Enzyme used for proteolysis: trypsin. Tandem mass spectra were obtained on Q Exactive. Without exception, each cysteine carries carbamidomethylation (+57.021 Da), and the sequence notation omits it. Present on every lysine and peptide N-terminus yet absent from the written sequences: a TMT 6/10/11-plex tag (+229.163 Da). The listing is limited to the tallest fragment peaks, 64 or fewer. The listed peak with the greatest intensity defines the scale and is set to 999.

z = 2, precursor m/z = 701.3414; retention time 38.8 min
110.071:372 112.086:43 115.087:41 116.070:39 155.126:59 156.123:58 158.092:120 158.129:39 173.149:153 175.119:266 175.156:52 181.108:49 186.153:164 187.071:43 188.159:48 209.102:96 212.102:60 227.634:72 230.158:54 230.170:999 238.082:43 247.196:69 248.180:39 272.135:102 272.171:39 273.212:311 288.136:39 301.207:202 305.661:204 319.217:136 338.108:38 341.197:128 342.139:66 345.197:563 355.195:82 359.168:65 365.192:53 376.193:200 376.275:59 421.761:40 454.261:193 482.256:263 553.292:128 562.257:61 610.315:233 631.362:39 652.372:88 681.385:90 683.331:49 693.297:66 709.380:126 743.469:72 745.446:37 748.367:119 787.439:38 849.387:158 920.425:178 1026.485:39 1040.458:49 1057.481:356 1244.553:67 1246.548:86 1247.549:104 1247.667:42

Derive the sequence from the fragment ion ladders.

In neutral form, the 2+ precursor at m/z 701.3414 has a mass of 1400.668 Da.

y series, read from the C-terminus, beginning at water plus a proton (19.018):
y1 175.119: +156.101 = R
y3 376.193: +201.074 = a gap that fits N + S (order open)
y? 562.257: +186.064 = a gap that fits W, or A + D, or E + G (order open)
y? 693.297: +131.040 = M
y? 849.387: +156.090 = a gap that fits R, or G + V (order open)
y? 920.425: +71.038 = A
y? 1057.481: +137.056 = H
From the end of the y ladder to the whole peptide (MH+): 344.19 = D with the terminal +229.16

Reading the b ions from the N-terminus, with a proton (1.007) as the start:
b1 345.197: +344.190 = D with the terminal +229.16
b2 482.256: +137.059 = H
b3 553.292: +71.036 = A
b4 610.315: +57.023 = G
b5 709.380: +99.065 = V
b? 1026.485: +317.105 = a gap that fits M + W (order open)
Difference between MH+ less water and the last b ion: 357.18 = a gap, not read here

Together the steps give DHAGVM(186.064 Da)(201.074 Da)R, with each open stretch written as its mass.

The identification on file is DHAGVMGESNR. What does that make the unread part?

GE accounts for the 186.064 gap (calc. 186.064).
SN accounts for the 201.074 gap (calc. 201.075).
Calculated mass 1400.667 Da; observed 1400.668 Da.

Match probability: 99%
Labelled peaks:
imm H: 110.071
imm R-NH3: 112.086
y(1)-NH3: 158.092
y(1): 175.119
internal HA-CO: 181.108
internal GE: 187.071
internal HA: 209.102
tag ion: 230.170
y(2)-NH3: 272.135
internal GVM: 288.136
b(1): 345.197
b(5)^2: 355.195
y(3)-NH3: 359.168
internal HAGV: 365.192
y(3): 376.193
a(2): 454.261
b(2): 482.256
b(3): 553.292
y(5): 562.257
b(4): 610.315
a(5): 681.385
y(6): 693.297
b(5): 709.380
y(8): 849.387
y(9): 920.425
b(8): 1026.485
y(10)-NH3: 1040.458
y(10): 1057.481